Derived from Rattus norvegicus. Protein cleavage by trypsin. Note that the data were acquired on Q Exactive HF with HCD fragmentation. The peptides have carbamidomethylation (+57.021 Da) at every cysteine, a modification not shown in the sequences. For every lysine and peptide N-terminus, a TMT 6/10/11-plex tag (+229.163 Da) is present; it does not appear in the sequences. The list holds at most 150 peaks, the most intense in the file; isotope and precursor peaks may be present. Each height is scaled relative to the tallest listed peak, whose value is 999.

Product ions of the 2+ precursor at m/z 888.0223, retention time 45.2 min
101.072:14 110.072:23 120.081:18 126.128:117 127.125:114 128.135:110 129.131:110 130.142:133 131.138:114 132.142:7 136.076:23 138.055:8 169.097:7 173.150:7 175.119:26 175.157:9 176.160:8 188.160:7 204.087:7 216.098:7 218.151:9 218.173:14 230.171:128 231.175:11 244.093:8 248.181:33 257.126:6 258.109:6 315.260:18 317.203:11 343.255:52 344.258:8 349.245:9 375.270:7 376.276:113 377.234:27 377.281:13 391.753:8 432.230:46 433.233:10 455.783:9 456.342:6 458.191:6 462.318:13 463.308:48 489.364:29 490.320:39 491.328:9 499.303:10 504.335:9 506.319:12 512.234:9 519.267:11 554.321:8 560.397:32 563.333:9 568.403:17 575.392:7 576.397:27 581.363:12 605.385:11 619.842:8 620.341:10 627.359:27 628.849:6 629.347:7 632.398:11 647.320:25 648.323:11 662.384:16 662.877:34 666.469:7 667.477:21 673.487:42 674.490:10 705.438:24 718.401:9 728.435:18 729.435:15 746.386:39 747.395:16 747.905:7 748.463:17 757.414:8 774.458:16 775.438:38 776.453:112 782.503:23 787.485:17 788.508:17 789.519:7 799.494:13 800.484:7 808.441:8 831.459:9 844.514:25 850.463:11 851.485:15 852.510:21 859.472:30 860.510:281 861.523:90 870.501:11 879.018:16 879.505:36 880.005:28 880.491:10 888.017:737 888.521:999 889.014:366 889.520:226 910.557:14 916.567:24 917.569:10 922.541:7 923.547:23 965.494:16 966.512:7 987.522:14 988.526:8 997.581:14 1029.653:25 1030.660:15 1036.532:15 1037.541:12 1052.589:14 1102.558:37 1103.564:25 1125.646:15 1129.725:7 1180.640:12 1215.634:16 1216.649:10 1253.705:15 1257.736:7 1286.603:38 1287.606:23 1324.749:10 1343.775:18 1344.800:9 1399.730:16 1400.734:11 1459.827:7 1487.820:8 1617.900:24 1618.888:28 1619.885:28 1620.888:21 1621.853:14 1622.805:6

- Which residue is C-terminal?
  It is lysine (K).

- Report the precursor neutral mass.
  From (m/z − 1.00728) × 2 we get 1774.030 Da.

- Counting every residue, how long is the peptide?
  Its length is 12 residues.

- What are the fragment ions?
  101.072 (imm. Q) | 126.128 (tag reporter) | 127.125 (tag reporter) | 128.135 (tag reporter) | 129.131 (tag reporter) | 130.142 (tag reporter) | 131.138 (tag reporter) | 132.142 (tag reporter isotope) | 230.171 (whole tag) | 231.175 (whole tag isotope) | 317.203 (b1) | 376.276 (y1) | 377.281 (y1 isotope) | 432.230 (b2) | 433.233 (b2 isotope) | 489.364 (y2) | 506.319 (y7-H2O(2+)) | 519.267 (b3) | 560.397 (y3) | 647.320 (b4) | 648.323 (b4 isotope) | 673.487 (y4) | 674.490 (y4 isotope) | 746.386 (b5) | 747.395 (b5 isotope) | 788.508 (y5) | 789.519 (y5 isotope) | 859.472 (b6) | 879.018 (p-H2O(2+)) | 879.505 (p-NH3(2+)) | 880.005 (p-NH3(2+) isotope) | 888.017 (p(2+)) | 888.521 (p(2+) isotope) | 916.567 (y6) | 917.569 (y6 isotope) | 987.522 (b7) | 988.526 (b7 isotope) | 1029.653 (y7) | 1030.660 (y7 isotope) | 1102.558 (b8) | 1103.564 (b8 isotope) | 1215.634 (b9)

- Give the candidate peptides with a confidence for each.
  SDSQVIQDIALK (firm, 99%)

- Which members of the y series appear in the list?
  y1, y2, y3, y4, y5, y6 and y7.

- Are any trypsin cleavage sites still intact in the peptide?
  No.